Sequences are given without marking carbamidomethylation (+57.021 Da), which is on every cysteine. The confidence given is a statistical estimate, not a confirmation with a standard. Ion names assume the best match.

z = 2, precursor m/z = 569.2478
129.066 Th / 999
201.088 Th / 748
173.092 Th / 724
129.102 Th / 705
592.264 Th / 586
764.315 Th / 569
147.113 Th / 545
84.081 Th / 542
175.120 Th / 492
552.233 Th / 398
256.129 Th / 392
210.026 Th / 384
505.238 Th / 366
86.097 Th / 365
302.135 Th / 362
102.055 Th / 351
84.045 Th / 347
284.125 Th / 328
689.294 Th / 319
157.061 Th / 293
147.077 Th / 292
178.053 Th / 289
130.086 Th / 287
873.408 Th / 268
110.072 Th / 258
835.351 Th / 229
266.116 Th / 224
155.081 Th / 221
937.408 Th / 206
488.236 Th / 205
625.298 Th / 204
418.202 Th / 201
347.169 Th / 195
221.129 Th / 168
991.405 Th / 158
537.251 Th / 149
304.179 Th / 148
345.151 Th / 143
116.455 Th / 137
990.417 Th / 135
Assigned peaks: [(147.113, "y1+ +K"), (552.233, "y4+ +EM[Oxidation]E"), (689.294, "y5+ +H"), (345.151, "y5++"), (937.408, "y7+ +TF"), (201.088, "b2+ +AE"), (302.135, "b3+ +T"), (129.102, "y1-H2O+"), (130.086, "y1-NH3+"), (488.236, "y4-CH4SO+"), (625.298, "y5-CH4SO+"), (873.408, "y7-CH4SO+"), (284.125, "b3-H2O+"), (173.092, "a2+"), (537.251, "prec-CH4SO++"), (84.045, "imm. E-H2O"), (84.081, "imm. K-NH3"), (102.055, "imm. E"), (110.072, "imm. H")]
Candidates:
1) AETFHEM[Oxidation]EK (confidence 0.99)
Molecular formula: C48H72N12O18S; Precursor mass error: +0.2 ppm; Share of listed intensity explained: 51%; Organism: Saccharomyces cerevisiae; Precursor neutral mass: 1136.481 Da; Residues whose order the peaks leave open: A1-E2, E6-E8

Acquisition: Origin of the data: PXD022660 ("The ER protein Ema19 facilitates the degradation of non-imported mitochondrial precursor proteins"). The study's record names Chlamydomonas reinhardtii and Saccharomyces cerevisiae. The study asks how the ER membrane protein Ema19 affects the fate of mitochondrial precursor proteins that fail to be imported in yeast. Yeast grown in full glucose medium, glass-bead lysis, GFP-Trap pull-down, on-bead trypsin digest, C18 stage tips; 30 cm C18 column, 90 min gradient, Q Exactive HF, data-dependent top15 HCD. Recorded for this sample: material: cell lysate; medium: full medium with 2% glucose; extract: GFP-Trap co-immunoprecipitation, on-bead tryptic digest. Digestion was done with trypsin. These spectra were measured on Q Exactive HF. Peaks come from MaxQuant's processed lists, in which most multiply charged fragments are given as 1+.